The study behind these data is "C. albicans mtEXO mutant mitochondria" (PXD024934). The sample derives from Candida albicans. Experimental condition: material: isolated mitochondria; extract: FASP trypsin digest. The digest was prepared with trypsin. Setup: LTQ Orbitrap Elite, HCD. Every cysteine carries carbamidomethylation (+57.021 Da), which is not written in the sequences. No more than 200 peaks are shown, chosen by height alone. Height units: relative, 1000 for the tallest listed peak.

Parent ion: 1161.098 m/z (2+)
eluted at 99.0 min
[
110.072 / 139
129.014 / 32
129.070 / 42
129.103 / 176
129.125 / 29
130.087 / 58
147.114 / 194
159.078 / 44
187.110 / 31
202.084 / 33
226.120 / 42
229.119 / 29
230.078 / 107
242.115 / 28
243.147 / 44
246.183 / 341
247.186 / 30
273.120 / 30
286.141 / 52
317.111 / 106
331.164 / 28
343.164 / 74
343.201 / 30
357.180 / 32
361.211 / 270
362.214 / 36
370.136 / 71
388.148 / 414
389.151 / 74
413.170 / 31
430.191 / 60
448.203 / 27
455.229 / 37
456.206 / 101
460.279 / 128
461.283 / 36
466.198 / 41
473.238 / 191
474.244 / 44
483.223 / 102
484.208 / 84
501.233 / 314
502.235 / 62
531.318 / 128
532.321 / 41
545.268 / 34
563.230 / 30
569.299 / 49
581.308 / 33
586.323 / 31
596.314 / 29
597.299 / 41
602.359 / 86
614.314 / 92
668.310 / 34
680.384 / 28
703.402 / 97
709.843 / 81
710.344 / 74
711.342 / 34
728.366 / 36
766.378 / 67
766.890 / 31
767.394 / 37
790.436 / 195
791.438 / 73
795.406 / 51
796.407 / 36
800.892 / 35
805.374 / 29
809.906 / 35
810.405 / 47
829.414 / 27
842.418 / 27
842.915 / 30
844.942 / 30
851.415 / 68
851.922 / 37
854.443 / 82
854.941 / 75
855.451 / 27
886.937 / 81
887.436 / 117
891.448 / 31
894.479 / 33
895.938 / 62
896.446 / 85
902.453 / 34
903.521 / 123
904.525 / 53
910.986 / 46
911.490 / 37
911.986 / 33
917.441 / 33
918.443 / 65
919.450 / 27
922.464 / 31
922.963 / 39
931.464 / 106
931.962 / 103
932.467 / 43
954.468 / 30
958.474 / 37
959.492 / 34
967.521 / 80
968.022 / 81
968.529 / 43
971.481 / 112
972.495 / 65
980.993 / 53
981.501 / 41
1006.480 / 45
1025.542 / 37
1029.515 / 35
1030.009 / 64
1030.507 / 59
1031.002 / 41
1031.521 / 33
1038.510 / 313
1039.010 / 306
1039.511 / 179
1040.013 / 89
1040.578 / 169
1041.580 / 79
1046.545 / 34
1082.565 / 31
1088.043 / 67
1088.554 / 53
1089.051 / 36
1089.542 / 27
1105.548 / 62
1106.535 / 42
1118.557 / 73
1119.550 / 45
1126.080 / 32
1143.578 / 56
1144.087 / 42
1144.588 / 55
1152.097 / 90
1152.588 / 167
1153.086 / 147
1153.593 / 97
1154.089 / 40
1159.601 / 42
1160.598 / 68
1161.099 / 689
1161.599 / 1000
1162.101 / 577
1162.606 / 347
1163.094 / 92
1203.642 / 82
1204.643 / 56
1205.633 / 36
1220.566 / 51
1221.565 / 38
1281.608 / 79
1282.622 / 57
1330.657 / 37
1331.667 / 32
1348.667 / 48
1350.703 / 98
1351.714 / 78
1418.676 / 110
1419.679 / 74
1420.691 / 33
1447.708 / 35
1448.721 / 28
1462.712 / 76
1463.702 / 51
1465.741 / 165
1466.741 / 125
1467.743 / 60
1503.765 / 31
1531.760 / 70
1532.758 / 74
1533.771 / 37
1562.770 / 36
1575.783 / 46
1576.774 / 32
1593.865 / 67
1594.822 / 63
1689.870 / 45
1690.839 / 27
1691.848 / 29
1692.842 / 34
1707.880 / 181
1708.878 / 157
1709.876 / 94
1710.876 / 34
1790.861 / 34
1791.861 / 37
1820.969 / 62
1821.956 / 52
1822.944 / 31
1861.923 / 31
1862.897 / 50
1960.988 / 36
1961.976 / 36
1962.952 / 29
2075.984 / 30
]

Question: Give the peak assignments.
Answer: y1 +K 147.114 | y2 +V 246.183 | y3 +D 361.211 | y4 +V 460.279 | y5 +A 531.318 | y6 +A 602.359 | y7 +T 703.402 | y8 +S 790.436 | y9 +L 903.521 | y10 +H 1040.578 | y11 +Y 1203.642 | y12 +F 1350.703 | y13 +D 1465.741 | y15 +NK 1707.880 | y15(2+) 854.443 | y16 +I 1820.969 | y16(2+) 910.986 | y17(2+) +L 967.521 | b2 +AS 159.078 | b3 +N 273.120 | b4 +D 388.148 | b5 +L 501.233 | b6 +I 614.314 | b7 +N 728.366 | b9 +KD 971.481 | b10 +F 1118.557 | b11 +Y 1281.608 | b12 +H 1418.676 | b12(2+) 709.843 | b13 +L 1531.760 | b13(2+) 766.378 | b14(2+) +S 809.906 | b16(2+) +TA 895.938 | b17 +A 1861.923 | b17(2+) 931.464 | b18 +V 1960.988 | b18(2+) 980.993 | b19(2+) +D 1038.510 | b20(2+) +V 1088.043 | y1-18 129.103 | y1-17 130.087 | y3-18 343.201 | y15-18 1689.870 | y15-17 1690.839 | b4-18 370.136 | b5-18 483.223 | b5-17 484.208 | b6-18 596.314 | b9-17 954.468 | b14-18(2+) 800.892 | b15-18(2+) 851.415 | b16-18(2+) 886.937 | b16-17(2+) 887.436 | b17-18(2+) 922.464 | b19-18(2+) 1029.515 | a5 473.238 | a6 586.323 | a13 1503.765 | precursor-18(2+) 1152.097 | precursor-17(2+) 1152.588 | precursor(2+) 1161.099 | internal SN 202.084 | internal DL 229.119 | internal ND 230.078 | internal NK 243.147 | internal AVD 286.141 | internal SND 317.111 | internal STAA 331.164 | internal NDL 343.164 | internal AAVD 357.180 | internal FYH 448.203 | internal DFYH 563.230 | Imm-H 110.072 | y2 iso1 247.186 | y3 iso1 362.214 | b4 iso1 389.151 | y4 iso1 461.283 | a5 iso1 474.244 | b5 iso1 502.235 | y5 iso1 532.321 | b12(2+) iso1 710.344 | y8 iso1 791.438 | b14(2+) iso1 810.405 | b15-18(2+) iso1 851.922 | y15(2+) iso1 854.941 | b16(2+) iso1 896.446 | y9 iso1 904.525 | y16(2+) iso1 911.490 | y16(2+) iso2 911.986 | b17-18(2+) iso1 922.963 | b17(2+) iso1 931.962 | b17(2+) iso2 932.467 | y17(2+) iso1 968.022 | y17(2+) iso2 968.529 | b18(2+) iso1 981.501 | b19-18(2+) iso1 1030.009 | b19-18(2+) iso2 1030.507 | b19-18(2+) iso3 1031.002 | b19(2+) iso1 1039.010 | b19(2+) iso2 1039.511 | b19(2+) iso3 1040.013 | y10 iso1 1041.580 | b20(2+) iso1 1088.554 | b20(2+) iso2 1089.051 | precursor-17(2+) iso1 1153.086 | precursor-17(2+) iso2 1153.593 | precursor-17(2+) iso3 1154.089 | precursor(2+) iso1 1161.599 | precursor(2+) iso2 1162.101 | precursor(2+) iso3 1162.606 | y11 iso1 1204.643 | b11 iso1 1282.622 | y12 iso1 1351.714 | b12 iso1 1419.679 | b12 iso2 1420.691 | y13 iso1 1466.741 | y13 iso2 1467.743 | b13 iso1 1532.758 | b13 iso2 1533.771 | y15-17 iso1 1691.848 | y15-17 iso2 1692.842 | y15 iso1 1708.878 | y15 iso2 1709.876 | y15 iso3 1710.876 | b18 iso1 1961.976

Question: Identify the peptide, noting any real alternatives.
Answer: ASNDLINKDFYHLSTAAVDVK
Chance of being right: 0.99

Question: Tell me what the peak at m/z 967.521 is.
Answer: The ion observed at m/z 967.521 is y17(2+). It represents the last 17 residues (LINKDFYHLSTAAVDVK), charge 2+.

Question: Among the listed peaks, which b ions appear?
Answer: b2, b3, b4, b5, b6, b7, b9, b10, b11, b12, b13, b14, b16, b17, b18, b19 and b20.